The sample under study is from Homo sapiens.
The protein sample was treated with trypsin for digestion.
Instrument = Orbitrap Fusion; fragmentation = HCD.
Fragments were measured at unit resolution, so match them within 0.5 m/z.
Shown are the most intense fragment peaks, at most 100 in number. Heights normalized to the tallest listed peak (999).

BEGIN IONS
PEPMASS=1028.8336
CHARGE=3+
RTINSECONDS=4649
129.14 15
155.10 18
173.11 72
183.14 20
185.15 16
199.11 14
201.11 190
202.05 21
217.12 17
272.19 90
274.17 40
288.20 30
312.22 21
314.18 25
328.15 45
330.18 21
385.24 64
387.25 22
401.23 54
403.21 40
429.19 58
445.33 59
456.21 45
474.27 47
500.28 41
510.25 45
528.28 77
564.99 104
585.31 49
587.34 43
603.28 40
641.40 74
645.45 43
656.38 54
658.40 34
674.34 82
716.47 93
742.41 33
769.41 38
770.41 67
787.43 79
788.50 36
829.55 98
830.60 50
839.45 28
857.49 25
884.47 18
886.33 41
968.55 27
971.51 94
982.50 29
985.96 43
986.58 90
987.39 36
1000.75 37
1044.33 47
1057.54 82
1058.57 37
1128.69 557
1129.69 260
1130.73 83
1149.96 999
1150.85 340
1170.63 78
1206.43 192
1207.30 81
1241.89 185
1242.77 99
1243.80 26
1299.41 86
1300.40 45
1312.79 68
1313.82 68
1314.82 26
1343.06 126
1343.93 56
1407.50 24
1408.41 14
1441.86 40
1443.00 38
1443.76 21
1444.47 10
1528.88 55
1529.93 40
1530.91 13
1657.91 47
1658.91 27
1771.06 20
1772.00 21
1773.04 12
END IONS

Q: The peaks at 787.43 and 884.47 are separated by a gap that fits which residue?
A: The gap is 97.04, which matches proline (P), residue mass 97.05.

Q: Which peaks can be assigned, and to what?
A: 445.33 = y4; 645.45 = y6 +AE; 716.47 = y7 +A; 829.55 = y8 +I; 1128.69 = y11 +PSD; 564.99 = y11^2; 1312.79 = y13 +AL; 1441.86 = y14 +E; 1528.88 = y15 +S; 1657.91 = y16 +E; 1771.06 = y17 +I; 1149.96 = y22^2; 1206.43 = y23^2 +L; 1299.41 = y25^2 +DA; 1343.06 = y26^2 +S; 1407.50 = y27^2 +E; 201.11 = b2 +AE; 272.19 = b3 +A; 401.23 = b4 +E; 603.28 = b6 +SD; 674.34 = b7 +A; 787.43 = b8 +L; 884.47 = b9 +P; 129.14 = y1-18; 585.31 = b6-18; 656.38 = b7-18; 769.41 = b8-18; 173.11 = a2; 971.51 = a10; 1241.89 = y24^2 or y12; 788.50 = b8 13C; 830.60 = y8 13C; 1129.69 = y11 13C; 1313.82 = y13 13C; 1529.93 = y15 13C; 1658.91 = y16 13C; 1772.00 = y17 13C

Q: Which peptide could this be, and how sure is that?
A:
#1 AEAESDALPDDTVIESEALPSDIAAEARAK	99%

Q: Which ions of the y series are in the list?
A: y4, y6, y7, y8, y11, y13, y14, y15, y16, y17, y22, y23, y25, y26 and y27.

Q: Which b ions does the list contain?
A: b2, b3, b4, b6, b7, b8 and b9.